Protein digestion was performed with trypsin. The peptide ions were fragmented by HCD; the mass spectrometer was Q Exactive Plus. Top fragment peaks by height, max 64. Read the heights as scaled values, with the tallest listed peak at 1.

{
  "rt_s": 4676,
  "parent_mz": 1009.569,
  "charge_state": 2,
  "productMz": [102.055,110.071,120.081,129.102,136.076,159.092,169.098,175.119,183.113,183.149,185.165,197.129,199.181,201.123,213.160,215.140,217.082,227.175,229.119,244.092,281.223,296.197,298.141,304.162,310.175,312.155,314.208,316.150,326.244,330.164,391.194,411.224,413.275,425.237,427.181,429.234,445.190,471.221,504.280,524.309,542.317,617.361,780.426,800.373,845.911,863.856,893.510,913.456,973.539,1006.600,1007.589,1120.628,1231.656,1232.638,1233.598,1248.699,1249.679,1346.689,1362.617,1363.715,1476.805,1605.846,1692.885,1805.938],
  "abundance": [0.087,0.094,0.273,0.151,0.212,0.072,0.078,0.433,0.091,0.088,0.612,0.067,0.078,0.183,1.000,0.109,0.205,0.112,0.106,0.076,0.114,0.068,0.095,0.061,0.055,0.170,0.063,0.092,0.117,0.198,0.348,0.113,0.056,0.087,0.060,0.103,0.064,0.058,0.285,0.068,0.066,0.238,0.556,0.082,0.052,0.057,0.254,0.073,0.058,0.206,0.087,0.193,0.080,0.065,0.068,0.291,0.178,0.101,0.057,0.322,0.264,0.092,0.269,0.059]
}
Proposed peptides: {"VLISELDQNLIYLLSER": "90%"}
Formula: C91H152N22O29 | Explained intensity: 76% | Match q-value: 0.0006 | Observed mass: 2017.123 Da
Labelled peaks: 102.055 E immonium | 136.076 Y immonium | 175.119 y1+ | 183.113 internal IS-H2O | 185.165 a2+ | 199.181 internal LI-CO | 201.123 internal IS | 213.160 b2+ | 217.082 internal SE | 227.175 internal LI | 229.119 internal LD | 244.092 internal DQ | 296.197 internal LIS-H2O | 304.162 y2+ | 312.155 internal ISE-H2O | 314.208 internal LIS | 326.244 b3+ | 330.164 internal ISE | 391.194 y3+ | 413.275 b4+ | 445.190 internal SELD | 471.221 internal LDQN | 504.280 y4+ | 524.309 b5-H2O+ | 542.317 b5+ | 617.361 y5+ | 780.426 y6+ | 893.510 y7+ | 1006.600 y8+ | 1120.628 y9+ | 1231.656 y10-NH3+ | 1248.699 y10+ | 1346.689 y11-NH3+ | 1363.715 y11+ | 1476.805 y12+ | 1605.846 y13+ | 1692.885 y14+ | 1805.938 y15+